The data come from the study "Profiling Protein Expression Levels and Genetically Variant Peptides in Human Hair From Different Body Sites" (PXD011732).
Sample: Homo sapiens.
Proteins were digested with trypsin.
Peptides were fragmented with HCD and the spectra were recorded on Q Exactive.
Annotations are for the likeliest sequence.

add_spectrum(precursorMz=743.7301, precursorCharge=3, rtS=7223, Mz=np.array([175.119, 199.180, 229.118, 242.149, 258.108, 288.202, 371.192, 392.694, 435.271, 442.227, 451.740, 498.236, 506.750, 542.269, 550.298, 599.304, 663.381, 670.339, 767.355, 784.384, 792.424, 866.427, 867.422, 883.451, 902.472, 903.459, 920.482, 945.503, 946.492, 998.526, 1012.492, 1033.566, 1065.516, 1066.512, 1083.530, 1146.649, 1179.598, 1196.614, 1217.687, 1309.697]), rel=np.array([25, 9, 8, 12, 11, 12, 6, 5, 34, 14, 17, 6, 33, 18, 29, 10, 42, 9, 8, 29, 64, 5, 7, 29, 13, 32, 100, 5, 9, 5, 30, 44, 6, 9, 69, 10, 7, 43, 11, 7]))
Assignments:
175.119 → y1
288.202 → y2
435.271 → y3
550.298 → y4
663.381 → y5
792.424 → y6
920.482 → y7
1033.566 → y8
1146.649 → y9
1217.687 → y10
242.149 → b2
599.304 → b5
670.339 → b6
784.384 → b7
392.694 → b7^2
883.451 → b8
442.227 → b8^2
1012.492 → b9
506.750 → b9^2
1083.530 → b10
542.269 → b10^2
1196.614 → b11
1309.697 → b12
902.472 → y7-18
903.459 → y7-17
451.740 → y7-18^2
767.355 → b7-17
866.427 → b8-17
498.236 → b9-17^2
1065.516 → b10-18
1066.512 → b10-17
229.118 → internal DL
258.108 → internal QE
371.192 → internal IQE
Likeliest peptide: (+26.02)-KSDLEANVEALIQEIDFLR (probable)
PTMs: an acetaldehyde adduct on the N-terminus
Calculated monoisotopic mass: 2228.1689 Da
Mass error: -0.2 ppm
Share of listed intensity explained: 95%
Backbone bonds with an ion: 15 of 18
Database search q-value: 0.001
Order not shown by the fragments: K1-S2, D3-E5